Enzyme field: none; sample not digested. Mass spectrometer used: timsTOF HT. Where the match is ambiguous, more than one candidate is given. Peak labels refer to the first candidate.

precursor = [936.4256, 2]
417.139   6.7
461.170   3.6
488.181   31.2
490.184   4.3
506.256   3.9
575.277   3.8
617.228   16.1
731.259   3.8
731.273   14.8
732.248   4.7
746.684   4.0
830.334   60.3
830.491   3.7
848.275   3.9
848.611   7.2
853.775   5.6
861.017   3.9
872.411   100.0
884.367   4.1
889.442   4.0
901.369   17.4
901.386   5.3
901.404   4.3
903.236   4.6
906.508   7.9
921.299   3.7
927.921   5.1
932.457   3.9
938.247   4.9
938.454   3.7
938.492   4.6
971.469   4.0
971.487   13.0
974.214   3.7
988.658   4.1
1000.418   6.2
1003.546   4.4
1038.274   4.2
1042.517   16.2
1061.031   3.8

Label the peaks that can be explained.
417.139 b3+
488.181 b4+
575.277 y5+
617.228 b5+
731.273 b6+
830.334 b7+
872.411 y8+
901.369 b8+
927.921 precursor-NH3++
971.487 y9+
1042.517 y10+

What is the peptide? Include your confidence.
[Acetyl]-MQDAENVAVPEAAEERA
Confidence: secure

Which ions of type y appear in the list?
y5, y8, y9 and y10.

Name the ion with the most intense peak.
It is y8+ at m/z 872.411: the last 8 residues (PEAAEERA), charge 1+.